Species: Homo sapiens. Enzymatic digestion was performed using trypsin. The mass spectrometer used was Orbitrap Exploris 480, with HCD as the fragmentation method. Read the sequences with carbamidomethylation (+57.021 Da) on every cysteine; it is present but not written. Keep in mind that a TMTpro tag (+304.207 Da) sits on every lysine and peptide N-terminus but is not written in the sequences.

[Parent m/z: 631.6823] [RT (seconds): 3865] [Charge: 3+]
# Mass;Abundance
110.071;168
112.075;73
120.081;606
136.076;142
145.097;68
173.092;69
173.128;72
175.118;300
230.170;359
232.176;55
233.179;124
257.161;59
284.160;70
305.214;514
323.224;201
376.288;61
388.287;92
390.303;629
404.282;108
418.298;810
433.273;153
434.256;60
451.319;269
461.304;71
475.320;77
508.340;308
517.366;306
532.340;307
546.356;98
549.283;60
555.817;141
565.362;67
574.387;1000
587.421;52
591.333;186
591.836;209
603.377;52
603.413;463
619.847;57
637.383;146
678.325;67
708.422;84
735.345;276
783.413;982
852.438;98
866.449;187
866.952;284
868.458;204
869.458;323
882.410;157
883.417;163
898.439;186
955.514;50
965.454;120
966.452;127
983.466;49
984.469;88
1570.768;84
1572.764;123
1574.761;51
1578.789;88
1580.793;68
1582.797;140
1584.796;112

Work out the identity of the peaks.
175.12 [y1], 783.41 [y7], 898.44 [y8], 434.26 [b1], 555.82 [b4(2+)], 619.85 [b6(2+)], 257.16 [y2-17], 120.08 [F immonium], 305.21 [whole tag]

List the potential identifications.
  EKEDGAFSFVR | very high

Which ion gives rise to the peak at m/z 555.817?
m/z 555.817 is assigned as b4(2+), that is, the first 4 residues (EKED), charge 2+.